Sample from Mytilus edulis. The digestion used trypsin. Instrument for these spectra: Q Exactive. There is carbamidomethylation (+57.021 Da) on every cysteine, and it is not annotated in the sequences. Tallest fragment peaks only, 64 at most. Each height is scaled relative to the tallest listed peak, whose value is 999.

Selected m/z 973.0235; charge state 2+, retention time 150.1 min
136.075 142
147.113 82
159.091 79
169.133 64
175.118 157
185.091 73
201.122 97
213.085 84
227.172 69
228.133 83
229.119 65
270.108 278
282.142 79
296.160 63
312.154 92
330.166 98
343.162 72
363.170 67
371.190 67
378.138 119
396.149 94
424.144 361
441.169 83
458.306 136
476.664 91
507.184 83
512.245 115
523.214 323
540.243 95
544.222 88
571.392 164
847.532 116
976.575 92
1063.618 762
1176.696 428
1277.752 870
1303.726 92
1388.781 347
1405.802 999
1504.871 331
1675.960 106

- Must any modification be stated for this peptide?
  No, there is none to report.

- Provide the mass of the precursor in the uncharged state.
  Multiplying (m/z − 1.00728) by 2 gives a neutral mass of 1944.032 Da.

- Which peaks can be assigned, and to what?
  m/z 136.075: imm(Y)
m/z 175.118: y1
m/z 185.091: internal-PD-CO
m/z 201.122: internal-LS
m/z 213.085: internal-PD
m/z 228.133: internal-VQ
m/z 270.108: b3
m/z 312.154: internal-LSE-H2O
m/z 330.166: internal-LSE
m/z 424.144: b5-NH3
m/z 441.169: b5
m/z 458.306: y4
m/z 512.245: a6
m/z 523.214: b6-NH3
m/z 540.243: b6
m/z 571.392: y5
m/z 847.532: y7
m/z 976.575: y8
m/z 1063.618: y9
m/z 1176.696: y10
m/z 1277.752: y11
m/z 1388.781: y12-NH3
m/z 1405.802: y12
m/z 1504.871: y13
m/z 1675.960: y15

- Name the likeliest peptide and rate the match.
  GPDGNVQTLSEYILGIIR (99%)

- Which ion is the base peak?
  mz=1405.802; ion=y12; description=the last 12 residues (QTLSEYILGIIR), charge 1+

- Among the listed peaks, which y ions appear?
  y1, y4, y5, y7, y8, y9, y10, y11, y12, y13 and y15.

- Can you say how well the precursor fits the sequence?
  The theoretical m/z is 973.0231, which gives an error of +0.4 ppm.

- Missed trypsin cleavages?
  No, none.